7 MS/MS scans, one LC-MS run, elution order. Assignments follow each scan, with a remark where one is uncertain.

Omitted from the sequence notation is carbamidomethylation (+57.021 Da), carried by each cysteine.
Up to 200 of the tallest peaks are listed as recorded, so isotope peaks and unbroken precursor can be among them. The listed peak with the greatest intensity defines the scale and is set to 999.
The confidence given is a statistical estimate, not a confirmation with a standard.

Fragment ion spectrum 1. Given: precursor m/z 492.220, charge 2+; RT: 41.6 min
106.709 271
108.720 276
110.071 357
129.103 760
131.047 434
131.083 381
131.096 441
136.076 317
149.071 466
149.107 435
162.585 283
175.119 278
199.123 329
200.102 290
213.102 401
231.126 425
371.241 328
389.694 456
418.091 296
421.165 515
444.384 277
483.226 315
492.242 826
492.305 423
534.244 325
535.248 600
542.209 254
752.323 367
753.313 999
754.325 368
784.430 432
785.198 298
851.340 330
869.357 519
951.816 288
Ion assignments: nothing assigned
Candidate sequences: unassigned
Neutral mass: 982.425 Da

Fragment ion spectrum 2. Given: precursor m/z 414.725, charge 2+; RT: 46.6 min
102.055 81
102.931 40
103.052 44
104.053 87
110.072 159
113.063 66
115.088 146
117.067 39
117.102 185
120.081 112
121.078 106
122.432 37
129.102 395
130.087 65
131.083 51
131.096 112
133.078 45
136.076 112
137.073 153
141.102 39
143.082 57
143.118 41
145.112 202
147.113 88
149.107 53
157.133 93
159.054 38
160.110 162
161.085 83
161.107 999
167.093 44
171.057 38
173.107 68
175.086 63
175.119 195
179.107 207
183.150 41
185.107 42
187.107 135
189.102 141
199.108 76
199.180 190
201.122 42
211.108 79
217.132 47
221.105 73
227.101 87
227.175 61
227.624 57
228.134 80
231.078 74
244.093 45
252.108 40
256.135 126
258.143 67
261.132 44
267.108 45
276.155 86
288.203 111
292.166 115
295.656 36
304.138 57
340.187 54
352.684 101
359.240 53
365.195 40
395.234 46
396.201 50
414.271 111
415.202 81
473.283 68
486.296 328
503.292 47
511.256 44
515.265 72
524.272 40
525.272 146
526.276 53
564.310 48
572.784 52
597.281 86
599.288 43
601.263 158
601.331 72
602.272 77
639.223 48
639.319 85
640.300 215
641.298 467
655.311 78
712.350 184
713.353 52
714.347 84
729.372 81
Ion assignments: 147.113 [y(1)] | 276.155 [y(2)] | 486.296 [y(4)] | 601.331 [y(5)] | 729.372 [y(6)] | 365.195 [y(6)++] | 228.134 [b(2)] | 129.102 [y(1)-H2O] | 130.087 [y(1)-NH3] | 258.143 [y(2)-H2O] | 712.350 [y(6)-NH3] | 211.108 [b(2)-NH3] | 102.055 [immonium E] | 713.353 [y(6)-NH3 isotope]
Candidate sequences:
#1 VQDPIEK (80%)
Neutral mass: 827.435 Da

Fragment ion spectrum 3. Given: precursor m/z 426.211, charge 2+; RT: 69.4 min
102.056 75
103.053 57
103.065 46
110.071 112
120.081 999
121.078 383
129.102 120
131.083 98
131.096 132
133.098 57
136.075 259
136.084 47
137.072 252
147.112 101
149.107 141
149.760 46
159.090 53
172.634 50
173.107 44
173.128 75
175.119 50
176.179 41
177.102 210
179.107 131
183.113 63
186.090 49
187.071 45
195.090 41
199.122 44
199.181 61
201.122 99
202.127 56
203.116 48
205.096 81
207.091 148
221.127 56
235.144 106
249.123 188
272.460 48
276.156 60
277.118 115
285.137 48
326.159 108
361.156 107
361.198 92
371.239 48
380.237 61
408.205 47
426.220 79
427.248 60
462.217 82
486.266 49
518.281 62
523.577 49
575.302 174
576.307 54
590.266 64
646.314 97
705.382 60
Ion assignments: nothing assigned
Candidate sequences: unassigned
Neutral mass: 850.407 Da

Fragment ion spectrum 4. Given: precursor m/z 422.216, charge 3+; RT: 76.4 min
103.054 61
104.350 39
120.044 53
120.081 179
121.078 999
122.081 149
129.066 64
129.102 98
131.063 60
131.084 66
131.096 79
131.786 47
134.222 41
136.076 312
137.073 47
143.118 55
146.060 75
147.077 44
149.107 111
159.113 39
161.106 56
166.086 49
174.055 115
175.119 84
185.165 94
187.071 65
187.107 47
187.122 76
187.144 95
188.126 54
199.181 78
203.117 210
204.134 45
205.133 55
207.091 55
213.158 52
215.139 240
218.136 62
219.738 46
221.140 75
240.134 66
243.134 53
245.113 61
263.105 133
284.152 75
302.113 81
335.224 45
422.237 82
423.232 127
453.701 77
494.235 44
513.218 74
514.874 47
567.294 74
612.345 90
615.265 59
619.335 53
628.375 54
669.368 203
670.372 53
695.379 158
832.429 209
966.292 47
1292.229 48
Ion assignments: nothing assigned
Candidate sequences: no reliable match
Neutral mass: 1263.626 Da

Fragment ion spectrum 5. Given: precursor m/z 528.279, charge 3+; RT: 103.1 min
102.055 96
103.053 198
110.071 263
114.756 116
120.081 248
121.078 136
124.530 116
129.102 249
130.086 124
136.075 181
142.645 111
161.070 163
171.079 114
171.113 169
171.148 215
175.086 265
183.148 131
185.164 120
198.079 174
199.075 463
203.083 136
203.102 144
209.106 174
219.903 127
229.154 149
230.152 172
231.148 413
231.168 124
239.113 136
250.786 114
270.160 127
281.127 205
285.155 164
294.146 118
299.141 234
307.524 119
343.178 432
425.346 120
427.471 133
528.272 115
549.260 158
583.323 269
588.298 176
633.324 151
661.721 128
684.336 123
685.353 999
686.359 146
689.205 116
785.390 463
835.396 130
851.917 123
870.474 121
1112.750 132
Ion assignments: nothing assigned
Candidate sequences: unknown
Neutral mass: 1581.815 Da

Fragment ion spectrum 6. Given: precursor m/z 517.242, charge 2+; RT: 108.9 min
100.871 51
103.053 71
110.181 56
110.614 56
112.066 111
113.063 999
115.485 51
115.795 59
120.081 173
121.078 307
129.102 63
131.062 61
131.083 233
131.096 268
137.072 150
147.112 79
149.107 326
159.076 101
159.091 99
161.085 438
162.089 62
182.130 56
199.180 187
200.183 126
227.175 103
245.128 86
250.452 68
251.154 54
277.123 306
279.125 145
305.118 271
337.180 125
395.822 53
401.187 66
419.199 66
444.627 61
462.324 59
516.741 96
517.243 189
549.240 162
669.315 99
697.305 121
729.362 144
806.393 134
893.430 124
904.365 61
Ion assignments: nothing assigned
Candidate sequences: unassigned
Neutral mass: 1032.469 Da

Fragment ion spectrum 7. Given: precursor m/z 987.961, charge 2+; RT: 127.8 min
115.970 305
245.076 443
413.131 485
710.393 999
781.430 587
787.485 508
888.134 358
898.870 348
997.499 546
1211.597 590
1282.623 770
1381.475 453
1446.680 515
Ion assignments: 710.393 [y(6)] | 781.430 [y(7)] | 997.499 [y(9)] | 1211.597 [y(11)] | 1282.623 [y(12)] | 413.131 [b(4)-H2O] | 245.076 [DE internal]
Candidate sequences:
#1 EGDEVYADVSEAPLNNPR (90%)
Monoisotopic mass: 1973.8967 Da | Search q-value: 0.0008 | Protein: Enoyl reductase (ER) domain-containing protein (LOC112285054, A0A2K1KCY1) | Neutral mass: 1973.907 Da

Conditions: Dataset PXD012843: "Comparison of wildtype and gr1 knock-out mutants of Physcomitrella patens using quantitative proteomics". The sample derives from Physcomitrium patens. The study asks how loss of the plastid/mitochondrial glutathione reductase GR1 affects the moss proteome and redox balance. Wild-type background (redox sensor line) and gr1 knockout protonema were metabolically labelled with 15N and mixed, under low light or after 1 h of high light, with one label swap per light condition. Sample details: material: protonema; treatment: low light; mixed genotypes: wild type background (plastid roGFP2 sensor line) and gr1 knockout. The digestion used trypsin. MS/MS on Q Exactive, fragmentation by HCD.